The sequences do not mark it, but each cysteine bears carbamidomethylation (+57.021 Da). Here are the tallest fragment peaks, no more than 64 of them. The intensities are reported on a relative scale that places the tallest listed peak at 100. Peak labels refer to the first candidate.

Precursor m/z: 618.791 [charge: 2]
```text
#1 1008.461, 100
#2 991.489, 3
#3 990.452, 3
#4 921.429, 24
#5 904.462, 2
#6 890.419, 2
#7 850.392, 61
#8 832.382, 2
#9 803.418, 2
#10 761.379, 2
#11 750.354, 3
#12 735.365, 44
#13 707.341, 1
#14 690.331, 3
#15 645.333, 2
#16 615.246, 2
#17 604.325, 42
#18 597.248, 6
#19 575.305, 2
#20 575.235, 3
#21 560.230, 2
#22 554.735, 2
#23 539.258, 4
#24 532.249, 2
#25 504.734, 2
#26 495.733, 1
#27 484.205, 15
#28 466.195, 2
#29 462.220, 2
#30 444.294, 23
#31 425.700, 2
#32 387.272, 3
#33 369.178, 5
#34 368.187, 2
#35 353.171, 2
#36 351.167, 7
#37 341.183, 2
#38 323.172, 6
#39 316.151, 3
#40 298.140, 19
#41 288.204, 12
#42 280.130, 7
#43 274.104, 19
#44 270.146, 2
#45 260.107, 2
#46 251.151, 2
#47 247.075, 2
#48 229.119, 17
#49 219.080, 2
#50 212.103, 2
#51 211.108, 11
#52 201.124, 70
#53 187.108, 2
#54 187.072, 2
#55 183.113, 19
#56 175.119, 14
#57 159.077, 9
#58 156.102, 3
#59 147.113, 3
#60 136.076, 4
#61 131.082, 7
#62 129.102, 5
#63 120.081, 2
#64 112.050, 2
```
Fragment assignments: 131.082: SA-CO internal, 159.077: SA internal, 175.119: y1, 187.072: AD internal, 187.108: VS internal, 201.124: a2, 211.108: b2-H2O, 219.080: DM-CO internal, 229.119: b2, 247.075: DM internal, 274.104: SAD internal, 288.204: y2, 298.140: b3-H2O, 316.151: b3, 368.187: y6²⁺, 369.178: b4-H2O, 387.272: y3, 425.700: y7²⁺, 444.294: y4, 484.205: b5-H2O, 495.733: y9-H2O²⁺, 504.734: y9²⁺, 604.325: y5, 615.246: b6-H2O, 735.365: y6, 832.382: y7-H2O, 850.392: y7, 921.429: y8, 990.452: y9-H2O, 1008.461: y9
ID: EVSADMCGVIR, probability 0.99
Modifications: only the fixed ones; Calculated mass: 1235.5638 Da; Intensity explained: 82%; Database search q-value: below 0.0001; Precursor neutral mass: 1235.567 Da; Order not shown by the fragments: E1-V2

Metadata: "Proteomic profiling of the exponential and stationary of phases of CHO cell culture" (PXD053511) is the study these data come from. Derived from Cricetulus griseus. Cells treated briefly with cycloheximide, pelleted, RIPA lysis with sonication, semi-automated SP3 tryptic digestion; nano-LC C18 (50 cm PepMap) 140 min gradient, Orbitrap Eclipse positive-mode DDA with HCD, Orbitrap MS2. Recorded for this sample: strain: CHO-K1GS (non-antibody producing); material: cell pellet; medium: CD FortiCHO with 4 mM L-glutamine; treatment: cycloheximide before harvest; dose: 100 µg/ml for 5 min; time: 96 h (exponential phase). Digestion enzyme: trypsin. The instrument in this experiment was Orbitrap Eclipse; ions were fragmented by HCD.